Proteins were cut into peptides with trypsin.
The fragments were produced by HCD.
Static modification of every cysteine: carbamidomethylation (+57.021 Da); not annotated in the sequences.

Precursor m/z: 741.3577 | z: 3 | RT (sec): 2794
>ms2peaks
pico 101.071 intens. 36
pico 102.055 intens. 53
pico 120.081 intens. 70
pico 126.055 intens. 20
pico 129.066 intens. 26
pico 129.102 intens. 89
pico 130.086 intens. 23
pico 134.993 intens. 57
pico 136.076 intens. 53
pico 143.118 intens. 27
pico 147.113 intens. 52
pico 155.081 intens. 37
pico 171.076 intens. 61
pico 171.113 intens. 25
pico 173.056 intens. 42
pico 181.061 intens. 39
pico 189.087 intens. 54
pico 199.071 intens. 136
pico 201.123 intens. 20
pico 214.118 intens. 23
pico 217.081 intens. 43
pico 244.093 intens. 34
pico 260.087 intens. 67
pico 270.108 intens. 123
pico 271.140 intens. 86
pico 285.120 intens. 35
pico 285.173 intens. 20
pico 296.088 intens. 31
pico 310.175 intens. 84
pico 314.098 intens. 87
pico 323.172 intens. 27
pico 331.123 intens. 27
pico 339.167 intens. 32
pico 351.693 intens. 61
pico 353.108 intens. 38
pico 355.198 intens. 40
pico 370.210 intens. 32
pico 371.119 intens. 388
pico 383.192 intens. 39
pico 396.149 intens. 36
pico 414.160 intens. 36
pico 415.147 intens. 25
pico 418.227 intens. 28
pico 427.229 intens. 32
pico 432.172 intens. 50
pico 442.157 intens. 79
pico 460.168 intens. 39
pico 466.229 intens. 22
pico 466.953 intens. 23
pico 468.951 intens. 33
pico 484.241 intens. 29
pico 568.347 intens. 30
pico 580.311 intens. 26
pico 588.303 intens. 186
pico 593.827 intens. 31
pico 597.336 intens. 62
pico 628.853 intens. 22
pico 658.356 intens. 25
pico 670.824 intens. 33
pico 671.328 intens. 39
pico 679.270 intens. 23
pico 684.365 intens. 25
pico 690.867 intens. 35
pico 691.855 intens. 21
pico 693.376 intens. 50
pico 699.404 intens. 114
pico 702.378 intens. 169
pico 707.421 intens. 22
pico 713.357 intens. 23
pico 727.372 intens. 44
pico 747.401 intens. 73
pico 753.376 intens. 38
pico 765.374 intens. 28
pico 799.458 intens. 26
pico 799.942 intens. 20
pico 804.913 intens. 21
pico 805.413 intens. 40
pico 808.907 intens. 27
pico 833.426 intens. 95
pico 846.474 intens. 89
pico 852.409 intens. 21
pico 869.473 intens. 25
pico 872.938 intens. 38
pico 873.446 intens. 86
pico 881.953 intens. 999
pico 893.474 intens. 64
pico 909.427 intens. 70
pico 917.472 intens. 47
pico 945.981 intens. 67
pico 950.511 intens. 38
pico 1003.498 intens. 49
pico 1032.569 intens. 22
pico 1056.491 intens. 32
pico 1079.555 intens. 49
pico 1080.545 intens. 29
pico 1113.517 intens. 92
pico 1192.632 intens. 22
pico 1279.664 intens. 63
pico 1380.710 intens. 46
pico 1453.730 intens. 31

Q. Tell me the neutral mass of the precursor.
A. Mass (neutral) 2221.051 Da, computed as (m/z − 1.00728) × 3.

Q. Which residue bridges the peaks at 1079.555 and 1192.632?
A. That is a gap of 113.077, so it matches leucine or isoleucine (L/I) (residue mass 113.084).

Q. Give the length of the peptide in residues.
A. Residue count: 20.

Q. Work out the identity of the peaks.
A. 147.113 y1 +K; 310.175 y2 +Y; 707.421 y5 +RQI; 950.511 y7 +NE; 1079.555 y8 +E; 1192.632 y9 +L; 1279.664 y10 +S; 1380.710 y11 +T; 747.401 y12++ +L; 804.913 y13++ +D; 833.426 y14++ +G; 881.953 y15++ +P; 917.472 y16++ +A; 945.981 y17++ +G; 1003.498 y18++ +D; 217.081 b2 +ES; 460.168 b5 +DGA; 129.102 y1-H2O; 130.086 y1-NH3; 588.303 y9-NH3++; 872.938 y15-H2O++; 873.446 y15-NH3++; 199.071 b2-H2O; 314.098 b3-H2O; 371.119 b4-H2O; 442.157 b5-H2O; 102.055 a1; 189.087 a2; 432.172 a5; 129.066 int. GA; 155.081 int. PG; 173.056 int. DG; 201.123 int. SL; 244.093 int. EN; 260.087 int. SDG; 270.108 int. PGD; 331.123 int. SDGA; 383.192 int. PGDL; 484.241 int. PGDLT; 101.071 imm Q; 136.076 imm Y; 805.413 y13++ 13C

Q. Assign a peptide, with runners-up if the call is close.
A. ESDGAPGDLTSLENERQIYK
Reliability: 0.99
Next best: nothing close

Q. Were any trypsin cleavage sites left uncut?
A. 1, located after R16.